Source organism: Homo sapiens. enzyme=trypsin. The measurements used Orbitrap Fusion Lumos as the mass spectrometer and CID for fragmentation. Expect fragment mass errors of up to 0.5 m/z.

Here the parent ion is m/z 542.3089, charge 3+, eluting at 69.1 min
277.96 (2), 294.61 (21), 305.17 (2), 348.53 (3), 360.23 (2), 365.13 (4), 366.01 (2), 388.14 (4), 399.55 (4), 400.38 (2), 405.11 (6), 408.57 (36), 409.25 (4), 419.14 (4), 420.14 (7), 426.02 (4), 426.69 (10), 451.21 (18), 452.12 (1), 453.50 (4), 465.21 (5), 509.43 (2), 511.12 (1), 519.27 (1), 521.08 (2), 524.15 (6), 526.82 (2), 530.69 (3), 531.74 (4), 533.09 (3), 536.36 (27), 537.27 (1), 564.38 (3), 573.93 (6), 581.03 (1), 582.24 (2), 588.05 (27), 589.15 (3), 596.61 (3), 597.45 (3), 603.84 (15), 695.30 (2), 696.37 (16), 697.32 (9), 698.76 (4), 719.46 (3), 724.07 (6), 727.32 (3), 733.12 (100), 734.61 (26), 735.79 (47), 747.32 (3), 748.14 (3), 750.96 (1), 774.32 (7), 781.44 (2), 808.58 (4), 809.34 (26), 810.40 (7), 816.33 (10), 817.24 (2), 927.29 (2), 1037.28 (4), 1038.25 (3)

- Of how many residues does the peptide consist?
  Residues: 8.

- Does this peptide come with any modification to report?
  Yes. The peptide carries the following: a TMTpro tag on the N-terminus and a TMTpro tag on K8.

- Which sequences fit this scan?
  #1 [TMTpro]-NYNLPMHK[TMTpro] - high, 99%

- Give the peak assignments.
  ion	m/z
y2²⁺	294.61
b4²⁺	405.11
y4²⁺	408.57
b1	419.14
y1	451.21
y1 iso1	452.12
y5²⁺	465.21
parent-H2O³⁺	536.36
b2	582.24
b7²⁺ or y2	588.05
y7²⁺	603.84
b3	696.37
b3 iso1	697.32
y3	719.46
b4	809.34
b4 iso1	810.40
y4	816.33
y4 iso1	817.24

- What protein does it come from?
  Large ribosomal subunit protein uL4 (RPL4, P36578), residues 276 to 283.

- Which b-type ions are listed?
  b1, b2, b3 and b4.

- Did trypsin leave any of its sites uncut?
  Zero.